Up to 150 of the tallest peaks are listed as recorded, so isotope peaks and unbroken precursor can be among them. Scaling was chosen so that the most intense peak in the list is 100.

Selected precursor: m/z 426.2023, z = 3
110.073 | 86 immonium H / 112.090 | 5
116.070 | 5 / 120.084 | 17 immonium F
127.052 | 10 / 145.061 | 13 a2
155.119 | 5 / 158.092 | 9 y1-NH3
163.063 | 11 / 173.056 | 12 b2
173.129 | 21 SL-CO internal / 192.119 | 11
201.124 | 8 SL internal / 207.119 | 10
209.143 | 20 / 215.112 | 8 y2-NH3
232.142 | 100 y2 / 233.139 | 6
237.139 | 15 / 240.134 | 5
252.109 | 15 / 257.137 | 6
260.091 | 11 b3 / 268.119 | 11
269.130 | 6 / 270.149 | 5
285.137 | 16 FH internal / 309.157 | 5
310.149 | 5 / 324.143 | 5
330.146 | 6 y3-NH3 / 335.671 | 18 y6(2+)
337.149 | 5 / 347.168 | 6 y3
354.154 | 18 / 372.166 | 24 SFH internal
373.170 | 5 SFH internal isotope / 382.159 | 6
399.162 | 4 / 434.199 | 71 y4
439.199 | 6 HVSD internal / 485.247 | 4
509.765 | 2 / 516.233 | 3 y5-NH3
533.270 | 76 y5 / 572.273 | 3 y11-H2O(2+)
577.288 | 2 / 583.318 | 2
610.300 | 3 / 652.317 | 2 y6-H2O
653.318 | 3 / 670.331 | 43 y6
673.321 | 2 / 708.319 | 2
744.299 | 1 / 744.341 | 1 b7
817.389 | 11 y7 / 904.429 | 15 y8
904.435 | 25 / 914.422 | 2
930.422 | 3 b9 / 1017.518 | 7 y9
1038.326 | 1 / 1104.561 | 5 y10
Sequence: DGSLSFHVSDGR (99%)
Mods: none; Chemical formula: C53H81N17O20; Calculated mass: 1275.5844 Da; Bond coverage: 9 of 11; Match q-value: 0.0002

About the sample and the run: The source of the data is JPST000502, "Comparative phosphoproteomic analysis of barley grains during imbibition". Conditions of this sample: organism: Hordeum vulgare; strain: Golden Promise; material: embryo; extract: phosphopeptide enrichment (HAMMOC, titania). The proteins had been digested by trypsin. MS/MS acquired on TripleTOF 5600.